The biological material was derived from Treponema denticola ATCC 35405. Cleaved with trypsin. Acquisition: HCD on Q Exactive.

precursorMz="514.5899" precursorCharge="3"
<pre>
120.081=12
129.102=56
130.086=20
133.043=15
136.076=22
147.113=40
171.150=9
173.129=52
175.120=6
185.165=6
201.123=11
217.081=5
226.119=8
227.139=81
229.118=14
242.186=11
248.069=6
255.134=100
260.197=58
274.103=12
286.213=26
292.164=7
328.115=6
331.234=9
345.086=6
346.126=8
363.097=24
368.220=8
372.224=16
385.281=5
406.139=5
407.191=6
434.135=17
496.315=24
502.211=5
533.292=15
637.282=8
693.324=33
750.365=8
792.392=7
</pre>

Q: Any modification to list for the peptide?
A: Yes. Reportable: carbamidomethylation on C8.

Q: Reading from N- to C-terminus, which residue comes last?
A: Residue: lysine (K).

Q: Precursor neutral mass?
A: 1540.748 Da, the result of (m/z minus 1.00728) times 3.

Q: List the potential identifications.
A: YKDTELVC(+57.02)SDALK [0.99]

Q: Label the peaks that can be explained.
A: 129.102 y1-H2O+ | 130.086 y1-NH3+ | 133.043 C(cam) immonium | 136.076 Y immonium | 147.113 y1+ | 242.186 y2-H2O+ | 260.197 y2+ | 274.103 SDA internal | 292.164 b2+ | 328.115 DTE-H2O internal | 331.234 y3+ | 345.086 C(+57.02)SD-H2O internal | 346.126 DTE internal | 363.097 C(+57.02)SD internal | 407.191 b3+ | 434.135 C(+57.02)SDA internal | 533.292 y5+ | 637.282 b5+ | 693.324 y6+ | 750.365 b6+ | 792.392 y7+

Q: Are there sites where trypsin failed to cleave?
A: 1, on the C-terminal side of K2.